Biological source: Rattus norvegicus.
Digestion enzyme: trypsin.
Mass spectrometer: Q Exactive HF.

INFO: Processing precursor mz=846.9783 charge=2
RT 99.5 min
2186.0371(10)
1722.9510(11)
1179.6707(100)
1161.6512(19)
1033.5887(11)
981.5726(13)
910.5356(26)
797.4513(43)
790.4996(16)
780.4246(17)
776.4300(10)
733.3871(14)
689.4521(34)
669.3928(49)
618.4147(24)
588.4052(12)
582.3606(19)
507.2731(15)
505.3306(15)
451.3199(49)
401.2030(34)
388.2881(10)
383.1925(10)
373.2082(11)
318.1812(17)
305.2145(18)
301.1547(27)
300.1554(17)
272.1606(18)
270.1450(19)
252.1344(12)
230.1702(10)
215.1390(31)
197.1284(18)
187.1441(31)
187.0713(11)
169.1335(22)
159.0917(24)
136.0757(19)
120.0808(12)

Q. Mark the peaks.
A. 159.0917 -> imm. W; 305.2145 -> whole tag; 318.1812 -> y2; 373.2082 -> internal-LATS; 505.3306 -> b2; 618.4147 -> b3; 689.4521 -> b4; 790.4996 -> b5; 1033.5887 -> b8-H2O; 1161.6512 -> b9-H2O

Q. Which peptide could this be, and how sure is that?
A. [+304.2071]-SILATSSSQPVWL
How sure: 0.99

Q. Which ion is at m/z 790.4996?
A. At m/z 790.4996 the ion is b5, which denotes the first 5 residues (SILAT), charge 1+.